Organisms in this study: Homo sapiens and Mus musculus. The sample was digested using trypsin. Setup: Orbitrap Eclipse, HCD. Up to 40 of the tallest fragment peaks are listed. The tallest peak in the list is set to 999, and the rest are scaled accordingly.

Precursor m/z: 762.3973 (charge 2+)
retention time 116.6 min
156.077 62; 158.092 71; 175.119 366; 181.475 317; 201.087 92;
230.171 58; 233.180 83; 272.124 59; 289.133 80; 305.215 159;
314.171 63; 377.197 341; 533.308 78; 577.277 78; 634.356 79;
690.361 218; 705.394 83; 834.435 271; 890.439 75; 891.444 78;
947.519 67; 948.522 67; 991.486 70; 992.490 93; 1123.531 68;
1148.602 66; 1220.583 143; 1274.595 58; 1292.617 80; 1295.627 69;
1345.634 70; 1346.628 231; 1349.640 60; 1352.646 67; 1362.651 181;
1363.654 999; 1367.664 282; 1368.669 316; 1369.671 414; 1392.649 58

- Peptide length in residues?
  Peptide length = 11 residues.

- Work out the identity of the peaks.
  158.092 = y1-NH3; 175.119 = y1; 272.124 = internal AEA; 289.133 = y2-NH3; 305.215 = intact tag; 314.171 = internal AEL; 377.197 = y3; 533.308 = b2; 577.277 = y5; 634.356 = b3; 690.361 = y6; 705.394 = b4; 834.435 = b5; 890.439 = y8; 891.444 = y8 isotope; 947.519 = b6; 948.522 = b6 isotope; 991.486 = y9

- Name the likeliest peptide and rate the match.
  (+304.21)-PMTAELAEAMR (99%)

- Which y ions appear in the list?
  y1, y3, y5, y6, y8 and y9.

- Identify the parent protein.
  Contactin-associated protein 1 (Cntnap1, O54991, Mus musculus), residues 1231 to 1241.

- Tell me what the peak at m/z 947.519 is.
  Peak m/z 947.519 -> b6: the first 6 residues (PMTAEL), charge 1+.